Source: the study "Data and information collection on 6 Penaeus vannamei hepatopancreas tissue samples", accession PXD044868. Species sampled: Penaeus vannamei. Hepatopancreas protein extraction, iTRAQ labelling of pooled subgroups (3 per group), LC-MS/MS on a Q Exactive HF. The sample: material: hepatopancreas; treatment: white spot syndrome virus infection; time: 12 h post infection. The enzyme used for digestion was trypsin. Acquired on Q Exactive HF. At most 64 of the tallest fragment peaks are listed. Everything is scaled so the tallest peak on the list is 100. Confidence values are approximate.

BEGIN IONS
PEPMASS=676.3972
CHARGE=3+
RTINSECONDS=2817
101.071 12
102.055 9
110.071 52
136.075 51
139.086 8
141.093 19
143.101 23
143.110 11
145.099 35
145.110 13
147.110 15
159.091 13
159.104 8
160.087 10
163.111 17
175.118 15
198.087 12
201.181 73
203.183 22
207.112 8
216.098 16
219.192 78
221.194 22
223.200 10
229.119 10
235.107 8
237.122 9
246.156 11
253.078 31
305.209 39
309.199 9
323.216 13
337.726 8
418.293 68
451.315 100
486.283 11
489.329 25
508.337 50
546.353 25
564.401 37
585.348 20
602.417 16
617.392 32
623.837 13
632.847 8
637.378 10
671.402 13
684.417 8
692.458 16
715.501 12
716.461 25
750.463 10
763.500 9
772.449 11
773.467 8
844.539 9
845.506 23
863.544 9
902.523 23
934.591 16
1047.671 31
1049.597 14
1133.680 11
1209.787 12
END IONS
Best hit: (itraq8)-LQAVEGFNTAQLK(itraq8)
Reliability: 0.99
Other contenders: none
Modified residues: an iTRAQ 8-plex tag on the N-terminus and an iTRAQ 8-plex tag on K13
Molecular formula: C77[13C]14H151N23[15N]2O26
Monoisotopic mass: 2026.1672 Da
Share of listed intensity explained: 29%
Bonds covered: 11 of 12
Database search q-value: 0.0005
Organism: Penaeus vannamei
Measured neutral mass: 2026.170 Da
Cleavage: one end was not made by the enzyme
Peaks accounted for:
101.071,imm. Q
102.055,imm. E
418.293,b1
451.315,y1
546.353,b2
564.401,y2
617.392,b3
692.458,y3
716.461,b4
763.500,y4
845.506,b5
902.523,b6
1049.597,b7